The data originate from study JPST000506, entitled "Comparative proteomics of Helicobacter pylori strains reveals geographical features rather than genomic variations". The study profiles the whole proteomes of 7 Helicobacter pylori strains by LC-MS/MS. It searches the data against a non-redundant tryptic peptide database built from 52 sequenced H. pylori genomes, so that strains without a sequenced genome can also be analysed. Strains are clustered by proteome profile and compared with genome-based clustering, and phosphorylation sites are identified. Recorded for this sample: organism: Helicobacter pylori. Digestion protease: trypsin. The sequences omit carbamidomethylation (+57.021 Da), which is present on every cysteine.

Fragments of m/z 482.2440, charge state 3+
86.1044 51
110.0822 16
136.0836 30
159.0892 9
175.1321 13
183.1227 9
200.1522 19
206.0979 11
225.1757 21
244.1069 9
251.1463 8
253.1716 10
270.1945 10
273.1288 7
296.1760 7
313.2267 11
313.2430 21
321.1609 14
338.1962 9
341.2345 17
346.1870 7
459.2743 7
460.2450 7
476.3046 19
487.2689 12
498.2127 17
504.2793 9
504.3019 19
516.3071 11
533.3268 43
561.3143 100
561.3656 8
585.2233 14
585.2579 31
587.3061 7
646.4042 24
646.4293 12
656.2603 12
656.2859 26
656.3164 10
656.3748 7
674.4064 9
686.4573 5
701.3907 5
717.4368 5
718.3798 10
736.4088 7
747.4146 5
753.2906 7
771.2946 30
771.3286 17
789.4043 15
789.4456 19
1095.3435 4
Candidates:
- RLAYGIDASCYR 99%
Mods: only the fixed ones; Calculated mass: 1443.6929 Da; Error: +11.9 ppm; Intensity explained: 49%; Precursor neutral mass: 1443.710 Da
Peak labels: 253.1716 [b2-17] | 270.1945 [b2] | 321.1609 [y2-17] | 341.2345 [b3] | 476.3046 [a4] | 487.2689 [b4-17] | 498.2127 [y3] | 504.3019 [b4] | 533.3268 [a5] | 561.3143 [b5] | 585.2579 [y4] | 646.4042 [a6] | 656.2859 [y5] | 656.3748 [b6-18] | 674.4064 [b6] | 753.2906 [y6-18] | 771.2946 [y6] | 789.4456 [b7]